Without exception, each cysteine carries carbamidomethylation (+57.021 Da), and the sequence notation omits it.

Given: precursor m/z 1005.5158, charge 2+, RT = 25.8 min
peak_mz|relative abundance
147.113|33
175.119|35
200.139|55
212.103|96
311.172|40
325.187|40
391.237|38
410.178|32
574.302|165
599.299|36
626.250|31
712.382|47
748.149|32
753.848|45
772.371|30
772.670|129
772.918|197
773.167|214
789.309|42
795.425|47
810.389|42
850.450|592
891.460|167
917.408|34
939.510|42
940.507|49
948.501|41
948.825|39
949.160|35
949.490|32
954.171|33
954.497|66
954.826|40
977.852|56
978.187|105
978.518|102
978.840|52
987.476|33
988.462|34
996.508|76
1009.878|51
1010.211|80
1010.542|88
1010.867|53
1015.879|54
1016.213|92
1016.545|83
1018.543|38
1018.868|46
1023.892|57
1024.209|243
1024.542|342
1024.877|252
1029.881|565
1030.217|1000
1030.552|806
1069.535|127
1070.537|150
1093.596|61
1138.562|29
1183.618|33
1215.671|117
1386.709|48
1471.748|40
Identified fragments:
mz,ion
147.11,y1
391.24,y3
410.18,b5
626.25,b7
753.85,b14²⁺
789.31,b8
810.39,b15²⁺
917.41,b9
1093.60,y9
Best hit: GGGHTSEYKPVETYIMIK - 90%
Modified residues: none
Error: +12.1 ppm
Matched intensity: 5%
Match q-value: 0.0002

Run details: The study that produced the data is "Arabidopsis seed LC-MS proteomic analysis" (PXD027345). In terms of species, the sample is from Arabidopsis thaliana. The protease used was trypsin. The fragmentation method was HCD, and the measurements were made on Q Exactive HF.